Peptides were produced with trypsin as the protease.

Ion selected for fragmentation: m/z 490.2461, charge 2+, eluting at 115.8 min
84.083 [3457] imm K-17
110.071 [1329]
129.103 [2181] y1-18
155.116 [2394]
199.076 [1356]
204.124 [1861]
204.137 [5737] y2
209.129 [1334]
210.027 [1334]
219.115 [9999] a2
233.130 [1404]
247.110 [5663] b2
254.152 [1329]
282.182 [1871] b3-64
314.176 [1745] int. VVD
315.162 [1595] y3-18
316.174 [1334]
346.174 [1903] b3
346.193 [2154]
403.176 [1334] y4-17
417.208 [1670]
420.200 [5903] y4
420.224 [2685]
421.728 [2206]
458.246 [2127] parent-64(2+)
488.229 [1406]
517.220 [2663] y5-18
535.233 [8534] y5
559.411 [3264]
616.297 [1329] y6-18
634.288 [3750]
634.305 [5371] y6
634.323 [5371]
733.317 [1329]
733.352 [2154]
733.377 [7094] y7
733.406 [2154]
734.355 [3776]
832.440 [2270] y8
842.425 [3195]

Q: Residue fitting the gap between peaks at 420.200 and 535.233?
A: Peak-to-peak difference 115.033; matches aspartate (D), residue mass 115.027.

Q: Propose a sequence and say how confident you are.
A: M[Oxidation]VVVDSEGK
Conf.: 99%
Other candidates: none

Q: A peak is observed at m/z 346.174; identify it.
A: At m/z 346.174 the ion is b3, which denotes the first 3 residues (MVV), charge 1+.